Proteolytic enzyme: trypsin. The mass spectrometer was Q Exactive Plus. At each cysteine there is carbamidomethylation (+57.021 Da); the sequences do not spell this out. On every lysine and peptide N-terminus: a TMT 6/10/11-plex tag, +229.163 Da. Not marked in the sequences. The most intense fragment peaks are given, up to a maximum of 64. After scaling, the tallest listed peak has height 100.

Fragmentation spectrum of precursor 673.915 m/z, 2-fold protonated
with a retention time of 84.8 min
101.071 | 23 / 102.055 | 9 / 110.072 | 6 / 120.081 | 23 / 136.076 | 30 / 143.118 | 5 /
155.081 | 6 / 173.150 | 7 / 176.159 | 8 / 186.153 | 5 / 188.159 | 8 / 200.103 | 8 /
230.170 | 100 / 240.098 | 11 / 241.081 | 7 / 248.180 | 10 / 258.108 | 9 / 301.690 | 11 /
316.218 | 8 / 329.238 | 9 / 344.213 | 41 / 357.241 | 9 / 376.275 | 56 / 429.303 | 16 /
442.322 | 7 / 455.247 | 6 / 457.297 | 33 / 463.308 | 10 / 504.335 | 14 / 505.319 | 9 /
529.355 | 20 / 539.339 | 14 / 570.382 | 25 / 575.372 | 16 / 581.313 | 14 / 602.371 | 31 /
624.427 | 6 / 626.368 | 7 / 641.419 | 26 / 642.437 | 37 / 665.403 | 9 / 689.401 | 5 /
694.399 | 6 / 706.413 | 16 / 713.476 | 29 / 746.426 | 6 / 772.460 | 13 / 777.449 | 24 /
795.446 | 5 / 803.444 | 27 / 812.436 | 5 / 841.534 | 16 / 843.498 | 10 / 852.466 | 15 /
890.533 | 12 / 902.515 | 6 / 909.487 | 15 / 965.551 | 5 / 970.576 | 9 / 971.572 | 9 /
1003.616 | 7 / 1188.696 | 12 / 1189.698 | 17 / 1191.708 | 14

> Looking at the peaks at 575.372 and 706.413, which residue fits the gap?
The spacing comes out at 131.041. That corresponds to methionine (M), residue mass 131.040.

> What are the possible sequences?
NLLAMAQK [confident]

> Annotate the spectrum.
101.07 = Imm-Q | 230.17 = intact tag | 316.22 = a1 | 344.21 = b1 | 376.28 = y1 | 429.30 = a2 | 457.30 = b2 | 504.34 = y2 | 570.38 = b3 | 575.37 = y3 | 641.42 = b4 | 665.40 = parent-NH3 2+ | 706.41 = y4 | 772.46 = b5 | 777.45 = y5 | 843.50 = b6 | 890.53 = y6 | 1003.62 = y7

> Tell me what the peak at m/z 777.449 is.
The signal at m/z 777.449 is annotated y5: the last 5 residues (AMAQK), charge 1+.

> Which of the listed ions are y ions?
y1, y2, y3, y4, y5, y6 and y7.

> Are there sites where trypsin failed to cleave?
No site was missed.